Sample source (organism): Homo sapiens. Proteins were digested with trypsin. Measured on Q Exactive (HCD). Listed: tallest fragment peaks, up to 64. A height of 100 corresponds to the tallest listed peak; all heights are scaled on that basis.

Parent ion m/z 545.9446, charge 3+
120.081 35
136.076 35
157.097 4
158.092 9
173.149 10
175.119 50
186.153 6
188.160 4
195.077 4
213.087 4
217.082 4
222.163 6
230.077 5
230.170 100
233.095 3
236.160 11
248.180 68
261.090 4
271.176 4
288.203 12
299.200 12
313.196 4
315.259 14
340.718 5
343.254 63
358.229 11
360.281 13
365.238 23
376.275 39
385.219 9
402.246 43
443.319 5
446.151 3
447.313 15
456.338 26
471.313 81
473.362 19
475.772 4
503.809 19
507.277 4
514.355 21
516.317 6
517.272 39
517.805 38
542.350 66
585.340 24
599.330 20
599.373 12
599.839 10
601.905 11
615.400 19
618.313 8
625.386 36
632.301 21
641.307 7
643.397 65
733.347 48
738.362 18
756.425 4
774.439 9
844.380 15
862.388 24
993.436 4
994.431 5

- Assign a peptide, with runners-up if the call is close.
  (+229.16)-LQATMETDDNIR
ID confidence: 99%

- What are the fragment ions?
  y1-NH3 (158.092) | y1 (175.119) | int. TD (217.082) | int. DN (230.077) | cleaved tag (230.170) | int. TM (233.095) | int. ME (261.090) | y2-NH3 (271.176) | y2 (288.203) | a1 (315.259) | b1 (343.254) | y3-NH3 (385.219) | y3 (402.246) | a2 (443.319) | int. TDDN (446.151) | b2 (471.313) | a3 (514.355) | y4 (517.272) | b3 (542.350) | a4 (615.400) | b4-H2O (625.386) | y5 (632.301) | b4 (643.397) | y6 (733.347) | b5-H2O (756.425) | b5 (774.439) | y7-H2O (844.380) | y7 (862.388) | y8 (993.436) | y8 isotope (994.431)

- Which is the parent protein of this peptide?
  Lipopolysaccharide-responsive and beige-like anchor protein (LRBA, P50851), residues 2772 to 2783.

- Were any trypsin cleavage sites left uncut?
  There are none.

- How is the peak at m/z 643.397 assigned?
  m/z 643.397 is labelled b4, which refers to the first 4 residues (LQAT), charge 1+.

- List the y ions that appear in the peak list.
  y1, y2, y3, y4, y5, y6, y7 and y8.